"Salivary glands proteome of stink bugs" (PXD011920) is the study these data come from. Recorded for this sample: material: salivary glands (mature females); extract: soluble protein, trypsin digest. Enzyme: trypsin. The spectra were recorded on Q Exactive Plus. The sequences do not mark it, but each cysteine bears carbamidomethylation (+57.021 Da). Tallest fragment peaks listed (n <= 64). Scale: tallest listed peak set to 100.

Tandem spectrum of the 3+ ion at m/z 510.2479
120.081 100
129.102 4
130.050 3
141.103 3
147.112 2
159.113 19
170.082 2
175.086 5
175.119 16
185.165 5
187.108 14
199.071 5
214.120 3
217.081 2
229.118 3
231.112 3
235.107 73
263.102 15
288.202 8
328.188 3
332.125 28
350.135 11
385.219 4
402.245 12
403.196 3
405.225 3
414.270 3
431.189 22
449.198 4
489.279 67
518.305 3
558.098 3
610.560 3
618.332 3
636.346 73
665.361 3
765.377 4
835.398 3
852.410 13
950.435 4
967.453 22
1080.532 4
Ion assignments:
175.119 → y(1)
288.202 → y(2)
402.245 → y(3)
489.279 → y(4)
636.346 → y(5)
967.453 → y(8)
1080.532 → y(9)
263.102 → b(2)
350.135 → b(3)
449.198 → b(4)
385.219 → y(3)-NH3
618.332 → y(5)-H2O
835.398 → y(7)-NH3
332.125 → b(3)-H2O
431.189 → b(4)-H2O
235.107 → a(2)
159.113 → internal SV-CO
187.108 → internal SV
199.071 → internal SE-H2O
217.081 → internal SE
229.118 → internal ID
328.188 → internal VID
120.081 → Imm-F
Top candidate: DFSVIDSEFSNIR (99%)
PTMs: none | Molecular formula: C67H101N17O24 | Calculated mass: 1527.7205 Da | Bond coverage: 9 of 12 | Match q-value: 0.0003